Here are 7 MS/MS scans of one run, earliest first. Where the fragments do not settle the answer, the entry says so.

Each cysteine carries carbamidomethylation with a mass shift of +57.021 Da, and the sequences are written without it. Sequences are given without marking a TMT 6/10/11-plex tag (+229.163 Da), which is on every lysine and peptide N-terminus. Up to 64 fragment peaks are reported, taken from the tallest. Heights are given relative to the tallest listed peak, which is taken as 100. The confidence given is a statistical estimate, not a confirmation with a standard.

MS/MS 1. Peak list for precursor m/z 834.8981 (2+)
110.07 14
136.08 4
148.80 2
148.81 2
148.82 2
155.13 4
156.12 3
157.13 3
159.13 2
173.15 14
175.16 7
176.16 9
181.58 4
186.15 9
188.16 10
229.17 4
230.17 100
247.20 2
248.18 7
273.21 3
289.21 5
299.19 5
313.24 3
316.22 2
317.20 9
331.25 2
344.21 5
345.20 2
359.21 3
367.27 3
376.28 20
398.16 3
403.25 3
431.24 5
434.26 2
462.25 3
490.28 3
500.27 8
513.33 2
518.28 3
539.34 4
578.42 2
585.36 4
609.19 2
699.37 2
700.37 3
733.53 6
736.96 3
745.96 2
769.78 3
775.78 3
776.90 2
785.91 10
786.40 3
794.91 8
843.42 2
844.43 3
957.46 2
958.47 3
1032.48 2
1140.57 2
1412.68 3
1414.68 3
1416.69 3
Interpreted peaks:
y1 +K	376.28
y2 +Y	539.34
y3 +C	699.37
y4 +S	786.40
y5 +G	843.42
y6 +N	957.46
b1 +S	317.20
b2 +N	431.24
b3-H3PO4	500.27
a1	289.21
a2	403.25
Imm-Y	136.08
intact tag	230.17
y3 iso1	700.37
y5 iso1	844.43
y6 iso1	958.47
Suggested sequence: SNS[+79.9663]LNGSCYK isolated at M+1, 99%
Modified residues: phosphorylation on S3
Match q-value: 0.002

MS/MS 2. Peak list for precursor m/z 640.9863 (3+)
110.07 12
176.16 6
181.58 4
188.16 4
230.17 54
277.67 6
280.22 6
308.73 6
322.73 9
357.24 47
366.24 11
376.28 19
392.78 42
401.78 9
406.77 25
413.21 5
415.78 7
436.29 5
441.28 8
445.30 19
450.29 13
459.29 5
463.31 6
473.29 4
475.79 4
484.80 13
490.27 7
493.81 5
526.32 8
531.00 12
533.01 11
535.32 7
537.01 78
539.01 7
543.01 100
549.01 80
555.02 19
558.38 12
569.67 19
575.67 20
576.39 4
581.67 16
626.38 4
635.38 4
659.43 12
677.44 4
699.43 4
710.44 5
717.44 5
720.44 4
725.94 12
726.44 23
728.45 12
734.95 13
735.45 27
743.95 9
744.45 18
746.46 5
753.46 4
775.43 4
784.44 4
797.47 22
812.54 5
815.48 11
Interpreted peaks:
y1 +K	376.28
y2 +S	463.31
y3 +I	576.39
y4 +T	677.44
b2 2+ +KG	322.73
y2-H2O	445.30
y3-H2O	558.38
y4-H2O	659.43
y5-H3PO4	746.46
b3-H3PO4 2+	357.24
b4-H3PO4	812.54
b4-H3PO4 2+	406.77
b5-H3PO4 2+	490.27
intact tag	230.17
Suggested sequence: KGS[+79.9663]VS[+79.9663]S[+79.9663]TISK, 75% or KGS[+79.9663]VS[+79.9663]ST[+79.9663]ISK, 15%

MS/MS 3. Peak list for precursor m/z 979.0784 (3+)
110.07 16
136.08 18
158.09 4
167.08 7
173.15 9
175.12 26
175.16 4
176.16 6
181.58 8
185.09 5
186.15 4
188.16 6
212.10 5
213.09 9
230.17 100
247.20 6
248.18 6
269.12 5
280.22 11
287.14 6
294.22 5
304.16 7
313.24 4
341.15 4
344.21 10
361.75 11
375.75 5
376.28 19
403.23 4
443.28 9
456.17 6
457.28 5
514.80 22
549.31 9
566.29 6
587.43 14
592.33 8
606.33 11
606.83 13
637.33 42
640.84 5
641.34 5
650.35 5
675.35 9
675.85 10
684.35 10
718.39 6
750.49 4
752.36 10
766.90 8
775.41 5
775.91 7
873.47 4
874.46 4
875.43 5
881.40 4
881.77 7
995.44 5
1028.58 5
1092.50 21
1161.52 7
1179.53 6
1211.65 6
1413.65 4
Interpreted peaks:
y1 +R	175.12
y2 +E	304.16
y3 +V	403.23
y4 +Y	566.29
y5 +A	637.33
y6 +D	752.36
y7 +E	881.40
y8 +N	995.44
y9 +P	1092.50
b1 +K	587.43
b1 2+	294.22
b2 +Y	750.49
b2 2+	375.75
b3 2+ +Y	457.28
b4 +D	1028.58
b4 2+	514.80
y1-NH3	158.09
y2-NH3	287.14
y10-H3PO4	1161.52
b5-H3PO4 2+	549.31
b6-H3PO4	1211.65
b6-H3PO4 2+	606.33
int(PNE)	341.15
int(PNED)	456.17
Imm-Y	136.08
intact tag	230.17
b6-H3PO4 2+ iso1	606.83
Suggested sequence: KYYDS[+79.9663]NSS[+79.9663]IS[+79.9663]PNEDAYVER, 40% or KYYDS[+79.9663]NS[+79.9663]SIS[+79.9663]PNEDAYVER, 30% or KYYDS[+79.9663]NS[+79.9663]S[+79.9663]ISPNEDAYVER, 30%

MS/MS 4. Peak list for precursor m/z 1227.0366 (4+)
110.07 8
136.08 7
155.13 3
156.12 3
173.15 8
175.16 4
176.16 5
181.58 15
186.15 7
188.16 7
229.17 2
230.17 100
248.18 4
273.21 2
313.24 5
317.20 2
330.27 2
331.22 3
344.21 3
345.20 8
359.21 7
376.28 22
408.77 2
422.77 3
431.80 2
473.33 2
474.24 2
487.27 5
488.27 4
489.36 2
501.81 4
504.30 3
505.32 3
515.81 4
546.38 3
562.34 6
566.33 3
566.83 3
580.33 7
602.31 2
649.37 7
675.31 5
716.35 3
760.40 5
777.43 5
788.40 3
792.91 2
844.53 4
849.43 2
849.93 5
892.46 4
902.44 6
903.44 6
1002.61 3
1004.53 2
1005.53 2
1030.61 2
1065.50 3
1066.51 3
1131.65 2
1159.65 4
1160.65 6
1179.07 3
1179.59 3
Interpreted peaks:
y1 +K	376.28
y2 +E	505.32
y3 +G	562.34
y4 +S	649.37
y5 +Q	777.43
y6 +D	892.46
b1 +E	359.21
b2 +Q	487.27
b3 +K	844.53
b3 2+	422.77
b4 +W	1030.61
b4 2+	515.81
b5 +E	1159.65
b5 2+	580.33
y5-NH3	760.40
b10-H3PO4 2+	849.43
a1	331.22
a4	1002.61
a5	1131.65
Imm-Y	136.08
intact tag	230.17
b5 iso1	1160.65
Suggested sequence: EQKWEPS[+79.9663]EENY[+79.9663]EPAS[+79.9663]EKCETLDENYDQSGEK, 20% or EQKWEPS[+79.9663]EENYEPAS[+79.9663]EKCET[+79.9663]LDENYDQSGEK, 15% or EQKWEPS[+79.9663]EENYEPAS[+79.9663]EKCETLDENY[+79.9663]DQSGEK, 15% or EQKWEPS[+79.9663]EENY[+79.9663]EPASEKCET[+79.9663]LDENYDQSGEK, 10%

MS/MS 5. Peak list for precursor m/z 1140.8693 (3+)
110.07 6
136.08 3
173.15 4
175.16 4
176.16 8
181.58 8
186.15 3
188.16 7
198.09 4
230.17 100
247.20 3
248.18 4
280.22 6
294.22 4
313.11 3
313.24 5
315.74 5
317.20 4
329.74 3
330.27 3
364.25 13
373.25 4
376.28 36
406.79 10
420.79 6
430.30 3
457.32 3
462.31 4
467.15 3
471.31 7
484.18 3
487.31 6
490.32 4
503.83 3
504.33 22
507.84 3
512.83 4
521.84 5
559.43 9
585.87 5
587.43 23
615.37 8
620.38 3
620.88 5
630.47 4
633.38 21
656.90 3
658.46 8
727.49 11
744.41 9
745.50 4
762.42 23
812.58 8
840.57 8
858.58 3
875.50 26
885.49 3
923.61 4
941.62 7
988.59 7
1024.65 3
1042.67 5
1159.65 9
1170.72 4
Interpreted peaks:
y1 +K	376.28
y2 +Q	504.33
y3 +E	633.38
y4 +E	762.42
y5 +L	875.50
y6 +I	988.59
y8 +GN	1159.65
b1 +K	587.43
b1 2+	294.22
b2 +A	658.46
b2 2+	329.74
b3 +S	745.50
b3 2+	373.25
b4 +L	858.58
y2-NH3	487.31
y3-H2O	615.37
y4-H2O	744.41
b3-H2O	727.49
b3-H2O 2+	364.25
b4-H2O	840.57
b4-H2O 2+	420.79
b5-H3PO4	941.62
b5-H3PO4 2+	471.31
b6-H3PO4	1042.67
b6-H3PO4 2+	521.84
b7-H3PO4	1170.72
b7-H3PO4 2+	585.87
a1	559.43
a2	630.47
intact tag	230.17
Suggested sequence: KASLT[+79.9663]TQS[+79.9663]TS[+79.9663]NNTNDGNILEEQK, 10% or KAS[+79.9663]LTTQS[+79.9663]TS[+79.9663]NNTNDGNILEEQK, 10% or KASLT[+79.9663]TQS[+79.9663]TSNNT[+79.9663]NDGNILEEQK, 10% or KASLT[+79.9663]TQSTS[+79.9663]NNT[+79.9663]NDGNILEEQK, 10%

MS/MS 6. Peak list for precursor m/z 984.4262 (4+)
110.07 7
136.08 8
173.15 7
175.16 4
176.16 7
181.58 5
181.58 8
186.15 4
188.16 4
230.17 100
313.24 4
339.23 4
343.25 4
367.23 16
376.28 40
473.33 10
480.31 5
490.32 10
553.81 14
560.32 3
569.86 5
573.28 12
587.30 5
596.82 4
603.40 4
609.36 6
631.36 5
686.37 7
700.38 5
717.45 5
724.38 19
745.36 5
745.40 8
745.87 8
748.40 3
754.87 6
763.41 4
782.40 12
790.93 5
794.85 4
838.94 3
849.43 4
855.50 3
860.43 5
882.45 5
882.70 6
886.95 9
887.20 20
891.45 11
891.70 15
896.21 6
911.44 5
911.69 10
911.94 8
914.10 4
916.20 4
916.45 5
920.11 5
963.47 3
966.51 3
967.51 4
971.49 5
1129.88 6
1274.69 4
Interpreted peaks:
y1 +K	376.28
y17 3+	882.70
b1 +H	367.23
b2 +L	480.31
b3 +E	609.36
b4 +D	724.38
b6 +LE	966.51
y3-H3PO4	560.32
y4-H3PO4	631.36
y5-H3PO4	745.40
y6-H3PO4	860.43
a1	339.23
Imm-H	110.07
Imm-Y	136.08
intact tag	230.17
b6 iso1	967.51
Suggested sequence: HLEDLERS[+79.9663]NS[+79.9663]DIYS[+79.9663]ESQKFDNAS[+79.9663]DK, 15% or HLEDLERS[+79.9663]NS[+79.9663]DIYSES[+79.9663]QKFDNAS[+79.9663]DK, 10% or HLEDLERS[+79.9663]NS[+79.9663]DIY[+79.9663]SESQKFDNAS[+79.9663]DK, 10% or HLEDLERSNSDIY[+79.9663]S[+79.9663]ES[+79.9663]QKFDNAS[+79.9663]DK, 10%

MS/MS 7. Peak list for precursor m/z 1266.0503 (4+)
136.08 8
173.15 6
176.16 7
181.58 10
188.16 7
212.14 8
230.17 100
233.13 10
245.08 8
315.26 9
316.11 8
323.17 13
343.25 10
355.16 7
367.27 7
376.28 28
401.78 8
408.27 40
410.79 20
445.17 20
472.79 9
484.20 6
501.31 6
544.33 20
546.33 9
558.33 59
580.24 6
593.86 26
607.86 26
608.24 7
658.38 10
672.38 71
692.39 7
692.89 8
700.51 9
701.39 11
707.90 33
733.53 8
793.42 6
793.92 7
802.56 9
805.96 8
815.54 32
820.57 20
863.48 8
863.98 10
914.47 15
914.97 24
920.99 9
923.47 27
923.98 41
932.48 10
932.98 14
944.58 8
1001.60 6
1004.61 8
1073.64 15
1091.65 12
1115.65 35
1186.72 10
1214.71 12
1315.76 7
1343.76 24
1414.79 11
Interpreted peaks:
y1 +K	376.28
y2 +K	733.53
y2 2+	367.27
y3 +S	820.57
y3 2+	410.79
b1 +L	343.25
b2 +K	700.51
b3 +D	815.54
b3 2+	408.27
b4 +E	944.58
b4 2+	472.79
b5 +G	1001.60
b5 2+	501.31
b6 +N	1115.65
b6 2+	558.33
b7 +V	1214.71
b7 2+	607.86
b8 +E	1343.76
b8 2+	672.38
b9 +A	1414.79
b9 2+	707.90
y3-H2O	802.56
y3-H2O 2+	401.78
y5-H3PO4	1004.61
y6-H3PO4	1091.65
y6-H3PO4 2+	546.33
y8-H3PO4 2+	701.39
b11-H3PO4 2+	805.96
b12-H3PO4 2+	863.48
b13-H3PO4 2+	920.99
a1	315.26
a7	1186.72
a8	1315.76
int(DE)	245.08
int(GEE)	316.11
Imm-Y	136.08
intact tag	230.17
b12-H3PO4 2+ iso1	863.98
Suggested sequence: LKDEGNVEALT[+79.9663]DDGEEGS[+79.9663]INEADPYS[+79.9663]DYFSS[+79.9663]DSKK, 25% or LKDEGNVEALT[+79.9663]DDGEEGSINEADPY[+79.9663]S[+79.9663]DYFSS[+79.9663]DSKK, 25% or LKDEGNVEALT[+79.9663]DDGEEGS[+79.9663]INEADPY[+79.9663]SDYFSS[+79.9663]DSKK, 20% or LKDEGNVEALT[+79.9663]DDGEEGS[+79.9663]INEADPYS[+79.9663]DYFS[+79.9663]SDSKK, 5%

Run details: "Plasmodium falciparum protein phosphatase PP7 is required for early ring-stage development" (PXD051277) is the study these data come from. Sample from Plasmodium falciparum 3D7. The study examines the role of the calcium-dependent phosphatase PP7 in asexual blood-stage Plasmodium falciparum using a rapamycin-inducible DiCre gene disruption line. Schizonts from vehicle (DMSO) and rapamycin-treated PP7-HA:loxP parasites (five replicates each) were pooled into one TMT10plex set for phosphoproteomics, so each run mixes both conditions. Recorded for this sample: strain: 3D7 DiCre PP7-HA:loxP; material: schizonts (saponin-lysed parasite pellet); medium: RPMI 1640 with Albumax II in human erythrocytes; extract: SMOAC phosphopeptide enrichment, basic reversed-phase fractionation; tmt channels: vehicle (DMSO) vs rapamycin-induced PP7 disruption, 5 each; fraction: fraction 4. Enzyme used for proteolysis: trypsin. Setup: Orbitrap Eclipse, HCD.